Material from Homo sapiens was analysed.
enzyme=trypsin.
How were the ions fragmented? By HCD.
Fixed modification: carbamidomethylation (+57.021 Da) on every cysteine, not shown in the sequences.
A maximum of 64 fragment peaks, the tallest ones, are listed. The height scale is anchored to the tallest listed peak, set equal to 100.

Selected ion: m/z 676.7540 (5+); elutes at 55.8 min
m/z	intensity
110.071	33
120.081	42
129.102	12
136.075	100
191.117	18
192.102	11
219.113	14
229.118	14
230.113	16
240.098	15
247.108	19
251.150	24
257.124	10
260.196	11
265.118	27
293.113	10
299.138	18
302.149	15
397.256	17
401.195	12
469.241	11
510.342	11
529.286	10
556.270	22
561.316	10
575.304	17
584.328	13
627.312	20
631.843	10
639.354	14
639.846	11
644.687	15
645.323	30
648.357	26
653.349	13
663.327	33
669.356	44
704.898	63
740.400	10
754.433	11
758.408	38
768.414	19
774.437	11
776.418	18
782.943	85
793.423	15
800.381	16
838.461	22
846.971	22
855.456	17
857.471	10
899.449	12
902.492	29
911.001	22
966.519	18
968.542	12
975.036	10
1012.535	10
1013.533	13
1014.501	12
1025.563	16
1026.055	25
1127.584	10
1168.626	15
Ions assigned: 260.196 -> y2; 397.256 -> y3; 510.342 -> y4; 584.328 -> y10^2; 648.357 -> y11^2; 704.898 -> y12^2; 754.433 -> y13^2; 782.943 -> y14^2; 846.971 -> y15^2; 911.001 -> y16^2; 975.036 -> y17^2; 1025.563 -> y18^2; 219.113 -> b2; 776.418 -> b7; 129.102 -> y1-H2O; 639.354 -> y11-H2O^2; 639.846 -> y11-NH3^2; 774.437 -> y14-NH3^2; 838.461 -> y15-NH3^2; 902.492 -> y16-NH3^2; 966.519 -> y17-NH3^2; 302.149 -> b3-H2O; 645.323 -> b6-H2O; 758.408 -> b7-H2O; 857.471 -> b8-H2O; 191.117 -> a2; 229.118 -> internal-VE; 230.113 -> internal-TQ; 247.108 -> internal-YT-H2O; 251.150 -> internal-IH; 257.124 -> internal-QQ; 265.118 -> internal-YT; 293.113 -> internal-EY; 110.071 -> H immonium; 120.081 -> F immonium; 136.075 -> Y immonium
Possible sequences:
  FATLTELVEYYTQQQGVLQDRDGTIIHLK (0.99)
Share of listed intensity explained: 66% | From protein: Tyrosine-protein phosphatase non-receptor type 6 (PTPN6, P29350) | Protein's organism: Homo sapiens | Order not fixed by the main ion series: F1-A2, T3-L7, V8-Y11, D20-I25, L28-K29